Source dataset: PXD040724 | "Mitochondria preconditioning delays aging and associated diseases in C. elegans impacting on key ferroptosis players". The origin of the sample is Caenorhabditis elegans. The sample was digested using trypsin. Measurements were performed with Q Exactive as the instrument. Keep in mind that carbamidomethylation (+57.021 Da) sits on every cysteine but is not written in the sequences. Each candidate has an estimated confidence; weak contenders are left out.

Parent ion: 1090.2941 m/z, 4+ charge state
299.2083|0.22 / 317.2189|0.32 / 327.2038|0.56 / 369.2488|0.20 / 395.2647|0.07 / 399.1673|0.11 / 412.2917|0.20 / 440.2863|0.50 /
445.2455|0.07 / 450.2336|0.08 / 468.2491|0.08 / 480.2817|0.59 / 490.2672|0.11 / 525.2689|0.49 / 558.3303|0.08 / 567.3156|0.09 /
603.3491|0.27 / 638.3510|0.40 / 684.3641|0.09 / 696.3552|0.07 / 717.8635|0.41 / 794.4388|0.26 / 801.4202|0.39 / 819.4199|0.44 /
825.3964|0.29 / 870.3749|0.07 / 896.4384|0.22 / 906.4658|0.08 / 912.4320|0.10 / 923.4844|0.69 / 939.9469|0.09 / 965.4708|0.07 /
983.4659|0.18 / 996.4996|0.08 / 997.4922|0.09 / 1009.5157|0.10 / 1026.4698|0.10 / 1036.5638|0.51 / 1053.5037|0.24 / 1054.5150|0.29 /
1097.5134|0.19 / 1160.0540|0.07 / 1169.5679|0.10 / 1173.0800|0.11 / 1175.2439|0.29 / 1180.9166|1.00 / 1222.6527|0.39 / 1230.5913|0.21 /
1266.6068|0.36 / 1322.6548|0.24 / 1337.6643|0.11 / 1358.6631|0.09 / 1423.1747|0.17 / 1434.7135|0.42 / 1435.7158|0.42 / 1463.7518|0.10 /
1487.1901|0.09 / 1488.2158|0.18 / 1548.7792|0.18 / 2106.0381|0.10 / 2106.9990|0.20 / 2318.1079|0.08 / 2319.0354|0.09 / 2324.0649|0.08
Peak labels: 299.21 -> y3-H2O | 317.22 -> y3 | 327.20 -> b4 | 369.25 -> internal-AALL | 399.17 -> internal-PDW | 412.29 -> a5 | 440.29 -> b5 | 480.28 -> y4 | 567.32 -> internal-PPTATV | 603.35 -> b6 | 717.86 -> y12 2+ | 794.44 -> y7 | 801.42 -> b8-H2O | 819.42 -> b8 | 906.47 -> y8-NH3 | 923.48 -> y8 | 1036.56 -> y9 | 1173.08 -> y20 2+ | 1222.65 -> y10 | 1230.59 -> y21 2+ | 1322.65 -> y23 2+ | 1337.66 -> y11 | 1434.71 -> y12 | 1435.72 -> y12 M+1 | 1487.19 -> y26 2+ | 1548.78 -> y13
Top hit: AAALLYSEPPTATVEEAIADFQAAHEINPDWIENTVYLGK, probability 90%
PTMs: none
Chemical formula: C198H297N47O64
Calculated mass: 4357.1430 Da
Precursor mass error: +1.0 ppm
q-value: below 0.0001
Protein: TPR_REGION domain-containing protein (rmd-2, Q8MQB5)
Position in protein: 297-336
Species: Caenorhabditis elegans
Order not fixed by the main ion series: A1-L4, S7-E8, P9-V14, E15-A17, I18-A19, F21-I27, N34-V36, L38-K40